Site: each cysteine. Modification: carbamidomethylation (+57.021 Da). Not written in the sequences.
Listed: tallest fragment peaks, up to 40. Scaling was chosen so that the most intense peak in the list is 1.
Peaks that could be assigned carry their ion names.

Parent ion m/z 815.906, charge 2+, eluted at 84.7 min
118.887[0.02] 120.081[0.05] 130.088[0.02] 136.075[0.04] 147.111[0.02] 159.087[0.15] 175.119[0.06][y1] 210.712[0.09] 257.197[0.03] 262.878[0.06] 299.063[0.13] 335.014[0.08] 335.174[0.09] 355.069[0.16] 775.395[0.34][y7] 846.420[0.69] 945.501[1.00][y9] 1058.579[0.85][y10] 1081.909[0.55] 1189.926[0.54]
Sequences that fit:
- GEEAWLVALDEVGSR	0.90
PTMs: none; Matched intensity: 45%; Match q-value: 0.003; Neutral mass: 1629.797 Da

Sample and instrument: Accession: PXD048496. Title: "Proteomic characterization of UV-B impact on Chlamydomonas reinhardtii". Derived from Chlamydomonas reinhardtii. Digestion enzyme: trypsin. What were the spectra measured on? Q Exactive HF.